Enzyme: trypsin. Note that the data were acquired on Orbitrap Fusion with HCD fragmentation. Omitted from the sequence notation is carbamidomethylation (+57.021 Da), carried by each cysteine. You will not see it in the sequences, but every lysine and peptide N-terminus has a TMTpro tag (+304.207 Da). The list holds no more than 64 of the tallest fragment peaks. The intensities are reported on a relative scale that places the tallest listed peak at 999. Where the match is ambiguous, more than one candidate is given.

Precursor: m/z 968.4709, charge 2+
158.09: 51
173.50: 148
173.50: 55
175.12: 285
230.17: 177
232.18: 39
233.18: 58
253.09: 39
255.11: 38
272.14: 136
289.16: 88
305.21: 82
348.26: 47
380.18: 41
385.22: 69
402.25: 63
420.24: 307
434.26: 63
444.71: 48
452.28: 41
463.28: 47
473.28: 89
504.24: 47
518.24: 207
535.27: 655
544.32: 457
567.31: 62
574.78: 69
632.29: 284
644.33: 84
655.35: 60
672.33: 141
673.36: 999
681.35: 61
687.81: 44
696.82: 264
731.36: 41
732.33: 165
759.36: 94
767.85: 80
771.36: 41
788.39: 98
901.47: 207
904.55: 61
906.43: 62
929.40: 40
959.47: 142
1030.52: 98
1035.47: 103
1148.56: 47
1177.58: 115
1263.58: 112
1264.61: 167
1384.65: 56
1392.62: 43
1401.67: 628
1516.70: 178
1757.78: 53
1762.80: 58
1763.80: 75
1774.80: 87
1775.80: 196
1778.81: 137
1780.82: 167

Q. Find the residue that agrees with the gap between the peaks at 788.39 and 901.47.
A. Taking the difference yields 113.08, in agreement with leucine or isoleucine (L/I), residue mass 113.08.

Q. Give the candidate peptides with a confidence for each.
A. DDHSFELDEAALNR, almost certain

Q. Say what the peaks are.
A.
158.09 y1-NH3
175.12 y1
253.09 internal DH
272.14 y2-NH3
289.16 y2
305.21 tag ion
385.22 y3-NH3
402.25 y3
420.24 b1
473.28 y4
535.27 b2
544.32 y5
574.78 b7²⁺
632.29 b8²⁺
644.33 a3
655.35 y6-H2O
672.33 b3
673.36 y6
687.81 b9-H2O²⁺
696.82 b9²⁺
731.36 a4
732.33 b10²⁺
759.36 b4
767.85 b11²⁺
771.36 y7-NH3
788.39 y7
901.47 y8
906.43 b5
959.47 precursor-H2O²⁺
1030.52 y9
1035.47 b6
1148.56 b7
1177.58 y10
1263.58 b8
1264.61 y11
1384.65 y12-NH3
1392.62 b9
1401.67 y12
1516.70 y13

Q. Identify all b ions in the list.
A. b1, b2, b3, b4, b5, b6, b7, b8, b9, b10 and b11.

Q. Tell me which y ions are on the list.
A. y1, y2, y3, y4, y5, y6, y7, y8, y9, y10, y11, y12 and y13.

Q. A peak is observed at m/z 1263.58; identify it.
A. What appears at m/z 1263.58 is b8, namely the first 8 residues (DDHSFELD), charge 1+.

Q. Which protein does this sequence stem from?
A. Atlastin-1 (Atl1, Q6PST4), residues 42 to 55 (not unique: other genes encoding it, 1).